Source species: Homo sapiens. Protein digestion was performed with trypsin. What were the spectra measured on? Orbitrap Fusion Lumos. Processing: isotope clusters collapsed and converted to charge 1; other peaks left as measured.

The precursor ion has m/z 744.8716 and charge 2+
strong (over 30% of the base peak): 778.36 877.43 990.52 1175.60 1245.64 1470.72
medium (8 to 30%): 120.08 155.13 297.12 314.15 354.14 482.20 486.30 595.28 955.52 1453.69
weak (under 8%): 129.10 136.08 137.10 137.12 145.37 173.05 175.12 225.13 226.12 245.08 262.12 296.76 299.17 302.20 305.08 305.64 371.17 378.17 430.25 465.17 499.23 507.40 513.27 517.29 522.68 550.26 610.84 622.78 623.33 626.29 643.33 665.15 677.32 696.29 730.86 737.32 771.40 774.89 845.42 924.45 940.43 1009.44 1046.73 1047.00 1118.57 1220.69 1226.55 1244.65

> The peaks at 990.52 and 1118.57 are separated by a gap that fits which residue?
Taking the difference yields 128.05, in agreement with glutamine (Q), residue mass 128.06.

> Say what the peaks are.
Imm-F (120.08) | y1-18 (137.12) | y1 (155.13) | b3-17 (297.12) | GQL internal (299.17) | y2 (302.20) | b3 (314.15) | b4-17 (354.14) | b4 (371.17) | y4 (430.25) | b5-17 (482.20) | b5 (499.23) | y5 (517.29) | b6-17 (595.28) | y12-18^2 (643.33) | y6 (677.32) | y7 (778.36) | y8 (877.43) | y9 (990.52) | y10 (1118.57) | y11 (1175.60)

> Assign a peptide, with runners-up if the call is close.
QGQGQLVTC(cam)SGAFK(+8), 0.99

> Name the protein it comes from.
DNA damage-binding protein 1 (DDB1, Q16531), residues 370 to 383.

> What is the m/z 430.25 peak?
mz=430.25; ion=y4; description=the last 4 residues (GAFK), charge 1+

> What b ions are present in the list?
b3, b4 and b5.

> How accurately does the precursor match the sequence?
The theoretical m/z is 744.8714, which gives an error of +0.3 ppm.